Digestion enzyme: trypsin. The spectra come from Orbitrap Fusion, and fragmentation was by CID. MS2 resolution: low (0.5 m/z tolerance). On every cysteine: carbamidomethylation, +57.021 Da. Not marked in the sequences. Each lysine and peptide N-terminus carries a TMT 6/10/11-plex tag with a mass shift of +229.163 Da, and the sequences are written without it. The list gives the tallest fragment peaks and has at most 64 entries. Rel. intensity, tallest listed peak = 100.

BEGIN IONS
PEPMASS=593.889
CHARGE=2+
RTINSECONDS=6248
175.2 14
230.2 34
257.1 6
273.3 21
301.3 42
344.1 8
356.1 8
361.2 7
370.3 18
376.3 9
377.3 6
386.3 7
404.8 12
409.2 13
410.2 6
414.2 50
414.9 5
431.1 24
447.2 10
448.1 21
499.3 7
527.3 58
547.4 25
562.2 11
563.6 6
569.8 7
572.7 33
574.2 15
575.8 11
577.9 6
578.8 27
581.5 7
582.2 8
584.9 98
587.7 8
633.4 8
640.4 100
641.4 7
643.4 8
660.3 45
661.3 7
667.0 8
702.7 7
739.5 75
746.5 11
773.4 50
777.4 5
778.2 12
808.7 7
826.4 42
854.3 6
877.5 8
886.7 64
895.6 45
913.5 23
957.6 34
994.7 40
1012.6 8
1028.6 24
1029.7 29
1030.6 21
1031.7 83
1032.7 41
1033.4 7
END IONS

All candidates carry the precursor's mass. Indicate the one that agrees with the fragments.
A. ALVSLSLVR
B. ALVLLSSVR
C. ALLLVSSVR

Result: C, ALLLVSSVR. Series b and y, matched ions: 8 for A, 11 for B and 15 for C.

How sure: 0.99
Peak assignments: 175.2: y1 | 257.1: y2-NH3 | 273.3: a1 | 301.3: b1 | 344.1: y3-NH3 | 361.2: y3 | 386.3: a2 | 414.2: b2 | 431.1: y4-NH3 | 448.1: y4 | 499.3: a3 | 527.3: b3 | 547.4: y5 | 584.9: precursor-H2O++ | 640.4: b4 | 641.4: b4 iso1 | 643.4: y6-NH3 | 660.3: y6 | 661.3: y6 iso1 | 739.5: b5 | 773.4: y7 | 826.4: b6 | 886.7: y8 | 895.6: b7-H2O | 913.5: b7 | 994.7: b8-H2O | 1012.6: b8